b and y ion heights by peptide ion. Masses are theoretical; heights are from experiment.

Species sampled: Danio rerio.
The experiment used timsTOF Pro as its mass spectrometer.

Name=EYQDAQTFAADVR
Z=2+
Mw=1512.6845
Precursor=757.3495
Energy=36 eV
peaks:
274.187: 0.42 "y2"
293.113: 0.36 "b2"
389.214: 0.60 "y3"
421.172: 0.21 "b3"
460.251: 0.42 "y4"
531.289: 1.00 "y5"
536.199: 0.38 "b4"
607.236: 0.48 "b5"
678.357: 0.36 "y6"
735.294: 0.10 "b6"
779.405: 0.92 "y7"
836.342: 0.19 "b7"
907.463: 0.30 "y8"
978.500: 0.16 "y9"
983.411: 0.25 "b8"
1093.527: 0.51 "y10"
1125.485: 0.21 "b10"
1339.580: 0.57 "b12"

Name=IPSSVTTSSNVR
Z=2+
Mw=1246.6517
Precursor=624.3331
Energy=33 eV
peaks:
298.176: 0.41 "b3"
385.208: 0.81 "b4"
388.230: 0.37 "y3"
475.262: 0.37 "y4"
484.277: 0.21 "b5"
562.294: 0.31 "y5"
585.324: 0.13 "b6"
663.342: 0.65 "y6"
686.372: 0.25 "b7"
764.390: 1.00 "y7"
773.404: 0.07 "b8"
863.458: 0.23 "y8"
950.490: 0.57 "y9"
1037.522: 0.06 "y10"
1073.547: 0.06 "b11"
1134.575: 0.29 "y11"

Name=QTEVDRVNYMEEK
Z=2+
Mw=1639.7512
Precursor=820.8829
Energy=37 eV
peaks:
276.155: 0.79 "y2"
359.156: 0.98 "b3"
405.198: 1.00 "y3"
536.238: 0.67 "y4"
573.251: 0.52 "b5"
699.302: 0.81 "y5"
729.353: 0.29 "b6"
813.345: 0.50 "y6"
828.421: 0.52 "b7"
942.464: 0.29 "b8"
1105.527: 0.45 "b9"
1236.568: 0.48 "b10"
1365.610: 0.79 "b11"

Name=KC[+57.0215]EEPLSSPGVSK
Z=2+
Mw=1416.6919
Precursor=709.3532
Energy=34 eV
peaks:
234.145: 0.35 "y2"
289.133: 0.71 "b2"
390.235: 0.66 "y4"
418.175: 0.78 "b3"
487.287: 1.00 "y5"
547.218: 0.78 "b4"
574.320: 0.68 "y6"
644.271: 0.63 "b5"
661.352: 0.97 "y7"
757.355: 0.50 "b6"
774.436: 0.31 "y8"
844.387: 0.76 "b7"
871.488: 0.90 "y9"
931.419: 0.38 "b8"
1000.531: 0.28 "y10"
1085.493: 0.28 "b10"
1129.573: 0.15 "y11"
1289.604: 0.15 "y12"

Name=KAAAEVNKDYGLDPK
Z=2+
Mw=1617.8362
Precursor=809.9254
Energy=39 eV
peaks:
244.166: 1.00 "y2"
271.176: 0.33 "b3"
342.214: 0.60 "b4"
359.193: 0.33 "y3"
471.256: 0.43 "b5"
472.277: 0.20 "y4"
529.298: 0.48 "y5"
570.325: 0.46 "b6"
684.367: 0.27 "b7"
692.361: 0.18 "y6"
807.388: 0.22 "y7"
812.462: 0.15 "b8"
927.489: 0.30 "b9"
935.483: 0.10 "y8"
1049.526: 0.17 "y9"
1090.553: 0.38 "b10"
1148.595: 0.07 "y10"
1375.685: 0.08 "b13"
1419.711: 0.09 "y13"
1490.749: 0.31 "y14"

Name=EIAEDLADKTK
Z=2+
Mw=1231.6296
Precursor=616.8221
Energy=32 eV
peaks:
243.134: 0.04 "b2"
248.160: 0.06 "y2"
314.171: 0.03 "b3"
376.255: 0.21 "y3"
443.214: 0.03 "b4"
491.282: 0.31 "y4"
558.241: 0.06 "b5"
562.320: 0.39 "y5"
671.325: 0.06 "b6"
675.404: 0.37 "y6"
742.362: 0.02 "b7"
790.430: 0.75 "y7"
857.389: 0.04 "b8"
919.473: 0.54 "y8"
985.484: 0.02 "b9"
990.510: 1.00 "y9"
1086.531: 0.04 "b10"
1103.594: 0.03 "y10"

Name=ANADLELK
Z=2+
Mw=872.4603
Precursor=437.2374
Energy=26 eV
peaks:
257.124: 0.07 "b3"
260.197: 0.40 "y2"
372.151: 0.24 "b4"
389.239: 0.26 "y3"
502.324: 1.00 "y4"
614.278: 0.32 "b6"
617.350: 0.67 "y5"
688.388: 0.87 "y6"
727.362: 0.22 "b7"
802.430: 0.34 "y7"

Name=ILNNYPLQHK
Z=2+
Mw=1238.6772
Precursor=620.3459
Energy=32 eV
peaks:
227.175: 0.10 "b2"
284.172: 0.23 "y2"
341.218: 0.14 "b3"
412.230: 0.16 "y3"
455.261: 0.11 "b4"
525.314: 0.21 "y4"
618.325: 0.26 "b5"
622.367: 1.00 "y5"
715.377: 0.04 "b6"
785.430: 0.26 "y6"
828.461: 0.02 "b7"
899.473: 0.11 "y7"
1013.516: 0.17 "y8"
1093.579: 0.03 "b9"
1126.600: 0.12 "y9"

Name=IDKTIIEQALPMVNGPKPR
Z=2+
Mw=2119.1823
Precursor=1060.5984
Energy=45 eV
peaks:
272.172: 0.31 "y2"
357.213: 0.19 "b3"
458.261: 0.36 "b4"
554.341: 0.19 "y5"
571.345: 1.00 "b5"
668.384: 0.22 "y6"
684.429: 0.56 "b6"
767.452: 0.40 "y7"
813.472: 0.30 "b7"
941.530: 0.08 "b8"
995.545: 0.36 "y9"
1012.567: 0.18 "b9"
1108.630: 0.27 "y10"
1125.651: 0.20 "b10"
1307.725: 0.13 "y12"

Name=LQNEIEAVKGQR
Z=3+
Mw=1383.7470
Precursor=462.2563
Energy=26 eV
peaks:
242.150: 0.36 "b2"
244.651: 0.17 "y4 2+"
294.185: 0.17 "y5 2+"
303.178: 0.23 "y2"
329.703: 0.41 "y6 2+"
356.193: 0.14 "b3"
360.199: 0.86 "y3"
394.225: 0.56 "y7 2+"
450.767: 0.87 "y8 2+"
485.235: 0.16 "b4"
488.294: 1.00 "y4"
515.288: 0.39 "y9 2+"
572.309: 0.30 "y10 2+"
587.362: 0.08 "y5"
598.320: 0.11 "b5"
605.825: 0.23 "b11 2+"
636.339: 0.13 "y11 2+"
658.399: 0.10 "y6"
727.362: 0.06 "b6"
787.442: 0.03 "y7"
798.399: 0.03 "b7"
900.526: 0.03 "y8"
1029.569: 0.13 "y9"
1143.612: 0.03 "y10"

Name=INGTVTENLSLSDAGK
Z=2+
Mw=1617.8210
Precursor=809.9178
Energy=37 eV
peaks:
228.134: 0.65 "b2"
275.171: 0.56 "y3"
285.156: 0.24 "b3"
386.203: 0.31 "b4"
390.198: 0.26 "y4"
477.230: 0.38 "y5"
485.272: 0.38 "b5"
590.314: 0.43 "y6"
677.346: 1.00 "y7"
715.362: 0.15 "b7"
790.430: 0.46 "y8"
829.405: 0.23 "b8"
904.473: 0.11 "y9"
942.489: 0.47 "b9"
1029.521: 0.09 "b10"
1033.516: 0.35 "y10"
1134.564: 0.60 "y11"
1233.632: 0.20 "y12"
1391.701: 0.39 "y14"

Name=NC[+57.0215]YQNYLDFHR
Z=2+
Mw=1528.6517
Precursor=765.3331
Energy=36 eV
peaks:
275.081: 1.00 "b2"
312.178: 0.31 "y2"
438.144: 0.29 "b3"
459.246: 0.67 "y3"
566.203: 0.21 "b4"
574.273: 0.49 "y4"
680.246: 0.14 "b5"
687.357: 0.17 "y5"
843.309: 0.22 "b6"
850.421: 0.12 "y6"
956.393: 0.10 "b7"
964.464: 0.06 "y7"
1071.420: 0.10 "b8"
1092.522: 0.32 "y8"
1218.488: 0.05 "b9"
1255.585: 0.14 "y9"

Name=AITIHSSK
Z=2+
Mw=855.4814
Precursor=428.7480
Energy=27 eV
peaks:
286.176: 0.63 "b3"
321.177: 0.61 "y3"
458.236: 0.56 "y4"
571.320: 0.26 "y5"
672.367: 1.00 "y6"
710.383: 0.57 "b7"